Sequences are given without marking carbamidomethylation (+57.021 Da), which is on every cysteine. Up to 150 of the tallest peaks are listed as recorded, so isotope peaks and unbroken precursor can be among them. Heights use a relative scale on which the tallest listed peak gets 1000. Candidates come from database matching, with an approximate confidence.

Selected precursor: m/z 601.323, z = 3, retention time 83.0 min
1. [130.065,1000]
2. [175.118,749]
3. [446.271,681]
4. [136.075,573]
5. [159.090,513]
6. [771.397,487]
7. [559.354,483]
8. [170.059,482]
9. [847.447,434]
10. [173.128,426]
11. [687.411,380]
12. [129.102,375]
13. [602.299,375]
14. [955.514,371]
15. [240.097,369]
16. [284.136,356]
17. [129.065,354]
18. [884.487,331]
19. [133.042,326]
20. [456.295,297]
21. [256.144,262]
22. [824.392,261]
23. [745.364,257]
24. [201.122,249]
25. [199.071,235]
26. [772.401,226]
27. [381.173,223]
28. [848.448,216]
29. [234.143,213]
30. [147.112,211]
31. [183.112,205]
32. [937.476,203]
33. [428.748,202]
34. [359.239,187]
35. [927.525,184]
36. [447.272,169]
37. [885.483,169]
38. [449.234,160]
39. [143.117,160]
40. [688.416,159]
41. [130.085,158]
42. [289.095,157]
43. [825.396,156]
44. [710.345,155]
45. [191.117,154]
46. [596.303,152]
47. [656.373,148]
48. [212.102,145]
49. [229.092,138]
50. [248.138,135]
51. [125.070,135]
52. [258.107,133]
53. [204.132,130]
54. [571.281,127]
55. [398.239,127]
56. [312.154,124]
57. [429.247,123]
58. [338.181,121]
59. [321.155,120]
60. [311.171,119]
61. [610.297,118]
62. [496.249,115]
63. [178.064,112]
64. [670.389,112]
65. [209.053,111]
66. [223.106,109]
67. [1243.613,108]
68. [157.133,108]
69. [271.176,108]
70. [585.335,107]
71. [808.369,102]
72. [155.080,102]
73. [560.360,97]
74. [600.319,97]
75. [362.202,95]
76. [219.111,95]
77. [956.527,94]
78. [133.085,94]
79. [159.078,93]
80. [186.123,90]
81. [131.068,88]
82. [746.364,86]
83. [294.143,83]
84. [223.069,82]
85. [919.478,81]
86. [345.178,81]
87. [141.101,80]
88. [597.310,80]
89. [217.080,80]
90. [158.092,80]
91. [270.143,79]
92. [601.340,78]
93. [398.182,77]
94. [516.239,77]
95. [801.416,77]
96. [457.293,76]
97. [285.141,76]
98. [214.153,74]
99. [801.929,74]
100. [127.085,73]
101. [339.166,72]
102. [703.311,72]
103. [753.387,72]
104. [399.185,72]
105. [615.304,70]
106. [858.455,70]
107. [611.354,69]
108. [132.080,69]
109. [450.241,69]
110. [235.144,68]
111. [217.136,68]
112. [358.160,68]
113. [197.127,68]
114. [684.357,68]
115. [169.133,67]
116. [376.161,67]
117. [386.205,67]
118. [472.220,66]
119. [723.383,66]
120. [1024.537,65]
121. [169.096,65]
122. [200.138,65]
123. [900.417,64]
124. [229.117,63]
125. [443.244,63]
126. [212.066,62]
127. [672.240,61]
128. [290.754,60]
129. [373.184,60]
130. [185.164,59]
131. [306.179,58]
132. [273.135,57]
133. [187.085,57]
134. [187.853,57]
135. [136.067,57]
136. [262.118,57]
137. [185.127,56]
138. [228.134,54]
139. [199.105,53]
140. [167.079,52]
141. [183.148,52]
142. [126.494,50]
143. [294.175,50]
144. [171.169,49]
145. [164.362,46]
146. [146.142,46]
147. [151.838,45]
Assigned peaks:
  133.042 immonium C(cam)
  158.092 y1-17
  173.128 a2
  175.118 y1
  183.112 b2-18
  201.122 b2
  271.176 y2-17
  358.160 int LED
  359.239 y3
  386.205 b7^2
  446.271 y4
  447.272 y4 isotope
  559.354 y5
  560.360 y5 isotope
  656.373 b6
  670.389 y6-17
  687.411 y6
  688.416 y6 isotope
  753.387 b7-18
  771.397 b7
  772.401 b7 isotope
  801.416 y14^2
  847.447 y7
  848.448 y7 isotope
  884.487 b8
  885.483 b8 isotope
  927.525 a9
  955.514 b9
  1243.613 b11
Peptide candidates: {"SLGRLEDLACQISAIR": "firm"}
Chemical formula: C75H132N24O25S; Intensity explained: 32%; Backbone bonds with an ion: 10 of 15; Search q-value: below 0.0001; Organism: Nitrospira moscoviensis; Stretches of unproven order: S1-L2, G3-E6, A14-I15

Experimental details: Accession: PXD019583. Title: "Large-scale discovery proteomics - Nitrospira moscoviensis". Organism of origin: Nitrospira moscoviensis. The peptides come from proteins digested with trypsin. Acquisition was done on Q Exactive.